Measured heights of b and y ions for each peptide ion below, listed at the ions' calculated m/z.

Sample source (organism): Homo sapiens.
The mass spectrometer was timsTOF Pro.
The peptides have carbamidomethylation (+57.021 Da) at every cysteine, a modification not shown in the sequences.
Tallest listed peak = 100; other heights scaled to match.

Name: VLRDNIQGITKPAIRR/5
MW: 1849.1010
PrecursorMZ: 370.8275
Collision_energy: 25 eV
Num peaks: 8
306.701 69 y5++
370.748 100 y6++
421.272 98 y7++
515.341 93 y4
598.331 37 b5
612.394 68 y5
711.415 37 b6
841.537 58 y7

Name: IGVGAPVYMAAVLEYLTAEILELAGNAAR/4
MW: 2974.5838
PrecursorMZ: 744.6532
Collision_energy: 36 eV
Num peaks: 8
398.240 78 b5
431.236 96 y4
488.258 62 y5
559.295 87 y6
672.379 43 y7
888.465 70 b9
1030.539 100 b11
1156.632 83 y11

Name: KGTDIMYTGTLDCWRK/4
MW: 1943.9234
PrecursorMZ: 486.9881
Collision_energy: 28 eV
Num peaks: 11
287.171 29 b3
402.198 52 b4
489.293 34 y3
515.282 73 b5
518.256 36 y8++
568.779 100 y9++
646.323 57 b6
649.324 57 y4
650.311 60 y10++
764.351 45 y5
877.435 17 y6

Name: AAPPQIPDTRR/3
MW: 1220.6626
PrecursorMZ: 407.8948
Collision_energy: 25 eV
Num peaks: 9
322.677 100 y5++
379.219 27 y6++
432.268 31 y3
443.249 57 y7++
491.775 53 y8++
524.283 13 b10++
540.301 57 y9++
644.347 29 y5
790.409 51 b8

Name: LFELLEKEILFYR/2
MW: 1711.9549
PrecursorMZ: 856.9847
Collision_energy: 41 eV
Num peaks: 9
390.202 100 b3
503.286 86 b4
840.461 22 y6
968.556 50 y7
1002.551 32 b8
1097.599 68 y8
1210.683 68 y9
1323.767 21 y10
1452.810 95 y11

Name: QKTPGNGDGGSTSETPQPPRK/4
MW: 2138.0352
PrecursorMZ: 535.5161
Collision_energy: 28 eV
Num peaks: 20
303.214 35 y2
313.193 49 y5++
342.177 55 b7++
358.208 40 b3
361.719 100 y6++
400.267 41 y3
412.243 90 y7++
428.201 63 b9++
455.261 97 b4
476.764 56 y8++
497.319 61 y4
512.283 45 b5
520.280 63 y9++
570.804 78 y10++
625.378 88 y5
642.831 62 y12++
671.341 59 y13++
722.431 29 y6
823.478 44 y7
891.424 36 y18++

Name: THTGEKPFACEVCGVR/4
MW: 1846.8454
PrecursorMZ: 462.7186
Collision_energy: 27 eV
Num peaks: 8
239.114 62 b2
331.209 54 y3
397.183 27 b4
485.243 50 b9++
491.239 46 y4
526.226 100 b5
879.381 36 y7
1194.539 30 y10